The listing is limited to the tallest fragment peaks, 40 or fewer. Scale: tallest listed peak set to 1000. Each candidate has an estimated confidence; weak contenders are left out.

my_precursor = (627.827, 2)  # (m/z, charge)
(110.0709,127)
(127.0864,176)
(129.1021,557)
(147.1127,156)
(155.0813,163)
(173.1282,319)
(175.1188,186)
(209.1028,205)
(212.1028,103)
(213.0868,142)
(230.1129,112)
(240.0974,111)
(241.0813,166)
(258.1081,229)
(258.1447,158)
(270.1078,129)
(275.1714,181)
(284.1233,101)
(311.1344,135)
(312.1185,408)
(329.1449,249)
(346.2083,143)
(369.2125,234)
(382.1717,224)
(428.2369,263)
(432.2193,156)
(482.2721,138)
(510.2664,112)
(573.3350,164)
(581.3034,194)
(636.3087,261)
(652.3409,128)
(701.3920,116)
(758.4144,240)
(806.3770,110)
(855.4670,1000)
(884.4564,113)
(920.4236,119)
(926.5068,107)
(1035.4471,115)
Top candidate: QEAAPGGAGGLAAGK - very strong
Modifications: none
Formula: C52H87N17O19
Share of listed intensity explained: 64%
Bond coverage: 9 of 14
Protein: Microtubule-associated protein 6 (MAP6, Q96JE9)
Taxon: Homo sapiens
Residues whose order the peaks leave open: Q1-E2, G7-A8, G9-L11, A13-G14
Fragment ions:
(110.0709,127) (?)
(127.0864,176) (int PG-CO)
(129.1021,557) (y1-H2O)
(147.1127,156) (y1)
(155.0813,163) (int PG)
(173.1282,319) (?)
(175.1188,186) (?)
(209.1028,205) (?)
(212.1028,103) (int PGG)
(213.0868,142) (?)
(230.1129,112) (a2)
(240.0974,111) (b2-H2O)
(241.0813,166) (b2-NH3)
(258.1081,229) (b2)
(258.1447,158) (y3-NH3)
(270.1078,129) (?)
(275.1714,181) (y3)
(284.1233,101) (?)
(311.1344,135) (b3-H2O)
(312.1185,408) (b3-NH3)
(329.1449,249) (b3)
(346.2083,143) (y4)
(369.2125,234) (?)
(382.1717,224) (b4-H2O)
(428.2369,263) (y11²⁺)
(432.2193,156) (?)
(482.2721,138) (?)
(510.2664,112) (?)
(573.3350,164) (y7)
(581.3034,194) (?)
(636.3087,261) (?)
(652.3409,128) (?)
(701.3920,116) (y9)
(758.4144,240) (y10)
(806.3770,110) (?)
(855.4670,1000) (y11)
(884.4564,113) (?)
(920.4236,119) (?)
(926.5068,107) (y12)
(1035.4471,115) (?)

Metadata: Origin (species): Homo sapiens. Sample details: clinical group: histologically normal; time: adult; material: frontal cortex; extract: basic reversed-phase peptide fractionation; method: basic reversed-phase fractionation, LTQ Orbitrap Elite; fraction: 05. Fragmentation | HCD.